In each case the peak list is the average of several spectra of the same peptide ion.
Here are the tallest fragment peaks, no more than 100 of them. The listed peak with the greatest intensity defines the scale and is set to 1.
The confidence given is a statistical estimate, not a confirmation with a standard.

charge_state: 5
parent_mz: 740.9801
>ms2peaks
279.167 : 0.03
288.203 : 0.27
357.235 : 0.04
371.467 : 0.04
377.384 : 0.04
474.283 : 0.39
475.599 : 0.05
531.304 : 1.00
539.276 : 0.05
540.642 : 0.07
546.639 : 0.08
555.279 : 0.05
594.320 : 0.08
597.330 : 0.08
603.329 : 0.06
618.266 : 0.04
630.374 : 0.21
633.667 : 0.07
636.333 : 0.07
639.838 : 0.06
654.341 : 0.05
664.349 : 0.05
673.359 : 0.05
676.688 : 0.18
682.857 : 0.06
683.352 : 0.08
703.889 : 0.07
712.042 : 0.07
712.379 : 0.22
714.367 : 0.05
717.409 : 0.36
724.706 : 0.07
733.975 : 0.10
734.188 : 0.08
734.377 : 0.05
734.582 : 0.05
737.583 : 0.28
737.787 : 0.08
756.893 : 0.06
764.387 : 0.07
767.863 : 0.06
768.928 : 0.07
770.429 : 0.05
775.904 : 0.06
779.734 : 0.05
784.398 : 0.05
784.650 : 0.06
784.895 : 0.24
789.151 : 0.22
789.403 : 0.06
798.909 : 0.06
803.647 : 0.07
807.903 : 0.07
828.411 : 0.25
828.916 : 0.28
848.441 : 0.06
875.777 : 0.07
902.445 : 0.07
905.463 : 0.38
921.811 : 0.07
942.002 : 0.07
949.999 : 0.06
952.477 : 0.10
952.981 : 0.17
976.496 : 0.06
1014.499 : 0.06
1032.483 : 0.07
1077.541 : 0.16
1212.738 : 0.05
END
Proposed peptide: ESGPALVKPTQTLTLTC(cam)TFSGFSLSTAGMSVGWIR
Match probability: 99%
Competing matches: nothing close
Theoretical neutral mass: 3699.8641 Da
Explained intensity: 66%
Peak assignments:
y2 288.20
y3 474.28
y4 531.30
y10^2+ 539.28
b6 555.28
y5 630.37
b7-18 636.33
b7 654.34
y13^2+ 682.86
y13^2+ 13C 683.35
b14-17^2+ 703.89
b14^2+ 712.38
y6 717.41
precursor-17^5+ 737.58
precursor-17^5+ 13C 737.79
b15^2+ 768.93
y15-18^2+ 775.90
y15^2+ 784.90
y16^2+ 828.41
y16^2+ 13C 828.92
y7 848.44
y8 905.46
b18^2+ 950.00
y18^2+ 952.48
y18^2+ 13C 952.98
y9 976.50
b19-18^2+ 1014.50
y19^2+ 1032.48
y10 1077.54

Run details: The fragmentation method was HCD.